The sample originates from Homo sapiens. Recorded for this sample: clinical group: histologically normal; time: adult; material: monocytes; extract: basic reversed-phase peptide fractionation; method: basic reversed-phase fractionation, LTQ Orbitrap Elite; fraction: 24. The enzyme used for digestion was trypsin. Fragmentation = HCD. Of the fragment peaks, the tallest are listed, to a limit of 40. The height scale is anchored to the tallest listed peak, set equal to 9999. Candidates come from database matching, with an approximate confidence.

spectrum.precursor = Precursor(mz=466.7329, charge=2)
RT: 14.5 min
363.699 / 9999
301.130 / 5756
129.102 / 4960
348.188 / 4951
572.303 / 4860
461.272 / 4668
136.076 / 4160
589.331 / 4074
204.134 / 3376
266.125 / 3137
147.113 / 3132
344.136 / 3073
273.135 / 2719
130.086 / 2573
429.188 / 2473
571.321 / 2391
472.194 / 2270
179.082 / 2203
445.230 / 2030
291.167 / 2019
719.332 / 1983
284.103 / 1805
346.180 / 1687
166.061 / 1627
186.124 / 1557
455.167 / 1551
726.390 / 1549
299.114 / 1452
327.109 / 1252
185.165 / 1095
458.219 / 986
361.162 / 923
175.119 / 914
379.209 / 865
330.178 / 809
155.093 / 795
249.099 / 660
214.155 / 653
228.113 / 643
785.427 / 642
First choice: [+43.0058]-YHQIGSGK (confidence 0.99)
Modified residues: carbamylation on the N-terminus | Precursor error: +0.1 ppm | Intensity explained: 70% | Backbone bonds with an ion: 7 of 7 | Protein: Heterogeneous nuclear ribonucleoprotein D-like (HNRNPDL, O14979) | Protein positions: 295-302 | Residues the ladder does not order: none
Fragment annotation:
129.102	y1-H2O
130.086	y1-NH3
136.076	immonium Y
147.113	y1
179.082	a1
186.124	y2-H2O
204.134	y2
266.125	internal-HQ
291.167	y3
330.178	y4-H2O
344.136	b2
348.188	y4
363.699	y7++
379.209	internal-HQI
455.167	b3-NH3
458.219	parent-NH3++
461.272	y5
472.194	b3
571.321	y6-H2O
572.303	y6-NH3
589.331	y6
726.390	y7